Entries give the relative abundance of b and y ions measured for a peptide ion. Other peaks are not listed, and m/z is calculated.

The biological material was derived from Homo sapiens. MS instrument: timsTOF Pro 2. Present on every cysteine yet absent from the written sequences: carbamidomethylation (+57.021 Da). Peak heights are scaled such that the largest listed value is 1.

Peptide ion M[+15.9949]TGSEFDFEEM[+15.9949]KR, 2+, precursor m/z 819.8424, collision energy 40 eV
249.0904 1.00 (b2)
393.1439 0.56 (b4)
450.2493 0.05 (y3)
522.1865 0.37 (b5)
669.2549 0.31 (b6)
708.3345 0.17 (y5)
784.2818 0.42 (b7)
855.4029 0.44 (y6)
931.3502 0.28 (b8)
970.4299 0.24 (y7)
1117.4983 0.17 (y8)
1246.5409 0.09 (y9)
1333.5729 0.26 (y10)

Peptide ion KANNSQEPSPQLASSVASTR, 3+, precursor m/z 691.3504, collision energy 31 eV
363.1987 0.37 (y3)
434.2358 0.88 (y4)
533.3042 0.42 (y5)
558.8040 1.00 (y11++)
591.2809 0.62 (b11++)
602.3200 0.30 (y12++)
620.3362 0.17 (y6)
647.8229 0.56 (b12++)
650.8464 0.42 (y13++)
683.3415 0.40 (b13++)
707.3682 0.40 (y7)
726.8575 0.48 (b14++)
772.3584 0.73 (b7)
778.4053 0.31 (y8)
779.3970 0.34 (y15++)
855.4263 0.70 (b17++)
891.4894 0.34 (y9)
956.4432 0.31 (b9)
1019.5480 0.42 (y10)
1116.6007 0.35 (y11)
1181.5546 0.37 (b11)
1203.6328 0.40 (y12)
1300.6855 0.43 (y13)

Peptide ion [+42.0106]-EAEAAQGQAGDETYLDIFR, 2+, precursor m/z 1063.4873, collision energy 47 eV
642.2729 0.91 (b6)
827.3530 0.85 (b8)
898.3901 0.76 (b9)
1056.5360 1.00 (y8)
1070.4385 0.96 (b11)
1299.6216 0.83 (y11)
1484.7017 0.63 (y13)

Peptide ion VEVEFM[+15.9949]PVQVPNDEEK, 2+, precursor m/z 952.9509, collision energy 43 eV
604.2977 0.78 (b5)
731.3206 0.78 (y6)
751.3331 0.79 (b6)
830.3890 0.90 (y7)
958.4476 0.70 (y8)
1075.5128 0.46 (b9)
1154.5688 0.73 (y10)
1174.5813 0.46 (b10)
1301.6042 0.88 (y11)
1385.6770 1.00 (b12)
1629.7465 0.65 (b14)